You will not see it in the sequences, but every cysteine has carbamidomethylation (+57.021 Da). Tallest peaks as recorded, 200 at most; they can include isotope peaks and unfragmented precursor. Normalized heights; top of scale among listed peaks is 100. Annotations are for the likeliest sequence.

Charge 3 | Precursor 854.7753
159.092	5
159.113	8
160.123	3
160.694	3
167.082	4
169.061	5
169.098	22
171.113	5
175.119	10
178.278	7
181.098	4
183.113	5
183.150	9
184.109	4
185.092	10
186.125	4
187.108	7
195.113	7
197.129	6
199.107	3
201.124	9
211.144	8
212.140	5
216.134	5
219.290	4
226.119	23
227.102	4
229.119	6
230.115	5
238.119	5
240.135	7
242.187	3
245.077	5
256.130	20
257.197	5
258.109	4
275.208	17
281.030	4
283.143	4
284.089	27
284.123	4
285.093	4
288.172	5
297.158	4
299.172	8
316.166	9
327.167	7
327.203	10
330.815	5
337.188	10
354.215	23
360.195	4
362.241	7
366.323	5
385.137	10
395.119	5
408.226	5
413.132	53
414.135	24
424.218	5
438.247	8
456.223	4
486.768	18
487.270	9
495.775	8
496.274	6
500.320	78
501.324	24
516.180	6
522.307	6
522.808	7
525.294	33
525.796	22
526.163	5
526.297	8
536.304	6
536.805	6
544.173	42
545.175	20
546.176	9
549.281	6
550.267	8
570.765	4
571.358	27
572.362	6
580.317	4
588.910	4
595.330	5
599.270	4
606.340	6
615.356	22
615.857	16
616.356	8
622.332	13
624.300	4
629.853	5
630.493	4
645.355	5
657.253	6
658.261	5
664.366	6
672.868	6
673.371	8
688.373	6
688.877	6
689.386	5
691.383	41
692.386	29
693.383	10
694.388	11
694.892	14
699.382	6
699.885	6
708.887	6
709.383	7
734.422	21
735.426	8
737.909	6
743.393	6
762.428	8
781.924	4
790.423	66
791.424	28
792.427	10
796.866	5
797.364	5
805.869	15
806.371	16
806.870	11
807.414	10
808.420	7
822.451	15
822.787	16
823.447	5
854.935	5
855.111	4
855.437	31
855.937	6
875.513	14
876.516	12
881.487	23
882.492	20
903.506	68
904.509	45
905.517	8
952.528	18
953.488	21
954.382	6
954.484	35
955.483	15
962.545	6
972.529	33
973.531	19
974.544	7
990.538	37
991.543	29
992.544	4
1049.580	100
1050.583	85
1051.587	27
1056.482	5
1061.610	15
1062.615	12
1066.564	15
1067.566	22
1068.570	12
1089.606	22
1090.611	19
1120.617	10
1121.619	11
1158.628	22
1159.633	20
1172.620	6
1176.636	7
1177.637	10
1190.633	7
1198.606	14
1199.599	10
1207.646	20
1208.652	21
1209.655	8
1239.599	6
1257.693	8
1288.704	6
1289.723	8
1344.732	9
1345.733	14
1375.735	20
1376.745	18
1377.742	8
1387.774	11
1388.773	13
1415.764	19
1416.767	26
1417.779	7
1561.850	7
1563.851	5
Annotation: internal-SV-CO 159.113 | b2-H2O 167.082 | internal-AP 169.098 | internal-IS-H2O 183.113 | b2 185.092 | internal-SV 187.108 | internal-IS 201.124 | internal-PQ 226.119 | internal-SPA-H2O 238.119 | internal-APA 240.135 | internal-SPA 256.130 | y2-H2O 257.197 | y2 275.208 | internal-APQ 297.158 | internal-PAF 316.166 | internal-SAPA 327.167 | internal-PQK 354.215 | b7^2 360.195 | b4 438.247 | b10-H2O^2 486.768 | b10-H2O^2 isotope 487.270 | b10^2 495.775 | b10^2 isotope 496.274 | y4 500.320 | y4 isotope 501.324 | y9^2 525.294 | y9^2 isotope 525.796 | y9^2 2nd isotope 526.297 | b11-H2O^2 536.304 | b11-H2O^2 isotope 536.805 | internal-PAFYA 550.267 | y5 571.358 | y5 isotope 572.362 | internal-PRPSPA 606.340 | b6 622.332 | y12-NH3^2 645.355 | b14-H3PO4^2 672.868 | b14-H3PO4^2 isotope 673.371 | y13-H3PO4^2 688.373 | y13-H3PO4^2 isotope 688.877 | y13-H3PO4^2 2nd isotope 689.386 | y6 734.422 | y6 isotope 735.426 | y14-H3PO4^2 737.909 | a8 762.428 | b8 790.423 | b8 isotope 791.424 | b8 2nd isotope 792.427 | a9 875.513 | a9 isotope 876.516 | y7 881.487 | y7 isotope 882.492 | b9 903.506 | b9 isotope 904.509 | b9 2nd isotope 905.517 | y8 952.528 | a10 962.545 | b10-H2O 972.529 | b10-H2O isotope 973.531 | b10-H2O 2nd isotope 974.544 | b10 990.538 | b10 isotope 991.543 | b10 2nd isotope 992.544 | y9 1049.580 | y9 isotope 1050.583 | y9 2nd isotope 1051.587 | a11 1061.610 | a11 isotope 1062.615 | b11 1089.606 | b11 isotope 1090.611 | y10 1120.617 | y10 isotope 1121.619 | b12-H3PO4 1158.628 | b12-H3PO4 isotope 1159.633 | y11-NH3 1190.633 | y11 1207.646 | y11 isotope 1208.652 | y11 2nd isotope 1209.655 | b13-H3PO4 1257.693 | y12-H2O 1288.704 | y12-H2O isotope 1289.723 | b14-H3PO4 1344.732 | b14-H3PO4 isotope 1345.733 | y13-H3PO4 1375.735 | y13-H3PO4 isotope 1376.745 | y13-H3PO4 2nd isotope 1377.742 | b15-H3PO4 1415.764 | b15-H3PO4 isotope 1416.767 | b15-H3PO4 2nd isotope 1417.779 | y15-H3PO4 1561.850
Proposed sequence: (ac)-AAPRPSPAISVS(ph)VSAPAFYAPQKK (moderate); (ac)-AAPRPSPAISVSVS(ph)APAFYAPQKK (very weak)
These differ only in where the modification sits.

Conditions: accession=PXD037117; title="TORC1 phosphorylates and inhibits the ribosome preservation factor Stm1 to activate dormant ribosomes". Organisms in this study: Saccharomyces cerevisiae and Homo sapiens. What were the spectra measured on? Orbitrap Fusion Lumos.